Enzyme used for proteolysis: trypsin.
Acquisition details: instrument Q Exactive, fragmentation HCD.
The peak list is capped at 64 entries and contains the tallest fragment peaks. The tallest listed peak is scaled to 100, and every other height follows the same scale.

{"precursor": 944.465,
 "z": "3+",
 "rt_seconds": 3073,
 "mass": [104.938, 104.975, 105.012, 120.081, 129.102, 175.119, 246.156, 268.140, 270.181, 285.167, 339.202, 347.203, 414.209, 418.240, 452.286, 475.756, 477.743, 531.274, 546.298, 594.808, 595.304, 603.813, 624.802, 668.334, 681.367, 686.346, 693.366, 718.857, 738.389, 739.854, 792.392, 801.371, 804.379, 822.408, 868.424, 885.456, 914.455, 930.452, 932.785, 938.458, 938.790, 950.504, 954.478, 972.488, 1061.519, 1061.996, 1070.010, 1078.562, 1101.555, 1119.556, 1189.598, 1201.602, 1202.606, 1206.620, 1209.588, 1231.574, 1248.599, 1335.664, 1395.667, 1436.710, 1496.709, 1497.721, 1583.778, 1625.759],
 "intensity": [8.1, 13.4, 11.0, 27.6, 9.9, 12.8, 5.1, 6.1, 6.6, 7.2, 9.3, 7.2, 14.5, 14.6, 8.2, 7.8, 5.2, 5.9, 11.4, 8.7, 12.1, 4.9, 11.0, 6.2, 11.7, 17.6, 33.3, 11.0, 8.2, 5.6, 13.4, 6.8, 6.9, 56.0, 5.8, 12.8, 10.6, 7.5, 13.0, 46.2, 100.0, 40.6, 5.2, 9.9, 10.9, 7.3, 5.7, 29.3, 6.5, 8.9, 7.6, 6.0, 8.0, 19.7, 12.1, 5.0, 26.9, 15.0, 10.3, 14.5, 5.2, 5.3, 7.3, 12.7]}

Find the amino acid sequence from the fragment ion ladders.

Precursor m/z = 944.465, charge = 3+, neutral mass = 2830.373 Da.

The y-ion series, read from the C-terminus, with a start of 19.018 (water plus a proton):
y1 175.119: +156.101 = R
y2 246.156: +71.037 = A
y3 347.203: +101.047 = T
y4 418.240: +71.037 = A
y5 546.298: +128.058 = Q
y6 693.366: +147.068 = F
y7 822.408: +129.042 = E
y8 950.504: +128.096 = K
y9 1078.562: +128.058 = Q
y10 1206.620: +128.058 = Q
y11 1335.664: +129.044 = E
y12 1436.710: +101.046 = T
y13 1583.778: +147.068 = F
From the last y ion up to MH+: 1247.60 = a gap of unknown composition

b ladder (N-terminus first), start = proton (1.007):
b2 285.167: +284.160 = maybe Q + R; order not shown
b3 414.209: +129.042 = E
b(n) 681.367: +267.158 = a gap of unknown composition
b(n) 738.389: +57.022 = G
b(n) 885.456: +147.067 = F
b(n) 972.488: +87.032 = S
b(n) 1119.556: +147.068 = F
b(n) 1248.599: +129.043 = E
b(n) 1395.667: +147.068 = F
b(n) 1496.709: +101.042 = T
b(n) 1625.759: +129.050 = E

So far the sequence reads <gap 284.160>E<gap 267.158>GFSFEFTEQQKEFQATAR, with masses in place of the unread parts.

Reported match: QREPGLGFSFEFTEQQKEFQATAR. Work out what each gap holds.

Gap 284.160 -> QR (284.160)
Gap 267.158 -> PGL (267.158)
The whole peptide comes to 2830.367 Da, against 2830.373 measured.

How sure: 99%
Matched peaks:
* 175.119 = y1
* 246.156 = y2
* 347.203 = y3
* 418.240 = y4
* 546.298 = y5
* 693.366 = y6
* 822.408 = y7
* 950.504 = y8
* 475.756 = y8²⁺
* 1078.562 = y9
* 1206.620 = y10
* 603.813 = y10²⁺
* 1335.664 = y11
* 668.334 = y11²⁺
* 1436.710 = y12
* 718.857 = y12²⁺
* 1583.778 = y13
* 792.392 = y13²⁺
* 930.452 = y15²⁺
* 1209.588 = y21²⁺
* 285.167 = b2
* 414.209 = b3
* 681.367 = b6
* 738.389 = b7
* 885.456 = b8
* 972.488 = b9
* 1119.556 = b10
* 1248.599 = b11
* 624.802 = b11²⁺
* 1395.667 = b12
* 1496.709 = b13
* 1625.759 = b14
* 1070.010 = b18²⁺
* 531.274 = y9-NH3²⁺
* 1189.598 = y10-NH3
* 594.808 = y10-H2O²⁺
* 595.304 = y10-NH3²⁺
* 268.140 = b2-NH3
* 868.424 = b8-NH3
* 954.478 = b9-H2O
* 477.743 = b9-H2O²⁺
* 1101.555 = b10-H2O
* 1231.574 = b11-NH3
* 739.854 = b13-H2O²⁺
* 804.379 = b14-H2O²⁺
* 938.458 = prec-H2O³⁺
* 938.790 = prec-NH3³⁺
* 120.081 = F immonium
* 1497.721 = b13 13C